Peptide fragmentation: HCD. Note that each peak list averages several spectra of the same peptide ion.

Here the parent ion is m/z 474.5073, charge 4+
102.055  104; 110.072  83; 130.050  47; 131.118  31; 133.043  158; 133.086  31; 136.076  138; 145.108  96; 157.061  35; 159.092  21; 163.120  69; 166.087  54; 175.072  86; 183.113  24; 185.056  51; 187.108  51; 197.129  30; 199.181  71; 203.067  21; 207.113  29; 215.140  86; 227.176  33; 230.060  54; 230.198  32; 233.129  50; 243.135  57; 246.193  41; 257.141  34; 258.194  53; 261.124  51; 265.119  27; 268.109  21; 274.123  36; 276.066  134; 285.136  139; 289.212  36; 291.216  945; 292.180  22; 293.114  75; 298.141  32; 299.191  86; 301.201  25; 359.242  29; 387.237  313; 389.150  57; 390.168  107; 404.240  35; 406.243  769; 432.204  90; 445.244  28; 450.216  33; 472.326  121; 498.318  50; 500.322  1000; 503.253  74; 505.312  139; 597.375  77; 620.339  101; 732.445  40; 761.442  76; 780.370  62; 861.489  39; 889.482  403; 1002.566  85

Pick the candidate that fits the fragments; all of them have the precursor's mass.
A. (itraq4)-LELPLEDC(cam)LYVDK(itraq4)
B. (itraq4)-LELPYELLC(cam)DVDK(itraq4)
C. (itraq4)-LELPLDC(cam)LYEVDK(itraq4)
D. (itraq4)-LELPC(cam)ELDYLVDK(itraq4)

Option B: (itraq4)-LELPYELLC(cam)DVDK(itraq4).

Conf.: 0.99
Interpreted peaks:
102.06: immonium E
133.04: immonium C(cam)
136.08: immonium Y
145.11: whole tag
199.18: int(LL-28)
215.14: int(EL-28)
227.18: int(LL)
230.20: a1
233.13: int(PY-28)
243.14: int(EL)
258.19: b1
261.12: int(PY)
265.12: int(YE-28)
274.12: int(LC(cam))
276.07: int(C(cam)D)
291.22: y1
293.11: int(YE)
359.24: a2
387.24: b2
389.15: int(LC(cam)D)
390.17: int(PYE)
406.24: y2
472.33: a3
500.32: b3
503.25: int(ELPY)
505.31: y3
597.38: b4
620.34: y4
780.37: y5
861.49: a6
889.48: b6
1002.57: b7